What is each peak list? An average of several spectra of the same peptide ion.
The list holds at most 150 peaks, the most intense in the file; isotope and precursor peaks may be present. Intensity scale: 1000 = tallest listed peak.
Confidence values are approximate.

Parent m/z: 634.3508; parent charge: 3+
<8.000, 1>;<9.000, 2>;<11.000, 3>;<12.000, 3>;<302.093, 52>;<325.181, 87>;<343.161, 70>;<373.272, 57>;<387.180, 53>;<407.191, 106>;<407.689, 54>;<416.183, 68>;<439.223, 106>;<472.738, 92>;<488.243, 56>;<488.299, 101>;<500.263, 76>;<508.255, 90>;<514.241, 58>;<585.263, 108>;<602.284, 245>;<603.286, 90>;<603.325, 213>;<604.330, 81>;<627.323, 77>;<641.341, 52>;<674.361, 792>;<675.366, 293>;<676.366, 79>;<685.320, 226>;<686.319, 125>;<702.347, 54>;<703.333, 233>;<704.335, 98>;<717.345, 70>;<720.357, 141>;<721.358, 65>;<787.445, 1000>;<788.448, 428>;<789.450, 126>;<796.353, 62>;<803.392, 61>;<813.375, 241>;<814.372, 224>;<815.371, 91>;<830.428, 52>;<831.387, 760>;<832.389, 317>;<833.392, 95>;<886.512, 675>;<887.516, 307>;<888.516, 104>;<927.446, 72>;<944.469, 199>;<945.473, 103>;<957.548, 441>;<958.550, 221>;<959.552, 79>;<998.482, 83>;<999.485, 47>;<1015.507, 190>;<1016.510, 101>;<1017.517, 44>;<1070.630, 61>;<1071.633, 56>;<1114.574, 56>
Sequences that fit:
1. NPINYTQIAVLADDILK - secure
Theoretical neutral mass: 1900.0306 Da
Share of listed intensity explained: 89%
Ions assigned: y3+ (373.272) | y4+ (488.299) | y5+ (603.325) | y6+ (674.361) | y7+ (787.445) | y8+ (886.512) | y9+ (957.548) | y10+ (1070.630) | b3+ (325.181) | b4+ (439.223) | b5+ (602.284) | b6+ (703.333) | b7+ (831.387) | b8+ (944.469) | b9+ (1015.507) | b10+ (1114.574) | b5-NH3+ (585.263) | b6-H2O+ (685.320) | b7-H2O+ (813.375) | b8-NH3+ (927.446) | b9-NH3+ (998.482) | a7+ (803.392) | int(ADD) (302.093) | int(PINY) (488.243) | int(PINYTQ) (717.345) | b5+ iso1 (603.286) | y5+ iso1 (604.330) | y6+ iso1 (675.366) | y6+ iso2 (676.366) | b6-H2O+ iso1 (686.319) | b6+ iso1 (704.335) | y7+ iso1 (788.448) | y7+ iso2 (789.450) | b7-H2O+ iso1 (814.372) | b7-H2O+ iso2 (815.371) | b7+ iso1 (832.389) | b7+ iso2 (833.392) | y8+ iso1 (887.516) | y8+ iso2 (888.516) | b8+ iso1 (945.473) | y9+ iso1 (958.550) | y9+ iso2 (959.552) | b9-NH3+ iso1 (999.485) | b9+ iso1 (1016.510) | b9+ iso2 (1017.517) | y10+ iso1 (1071.633)

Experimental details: Species of origin: Zea mays. The peptide ions were fragmented by CID.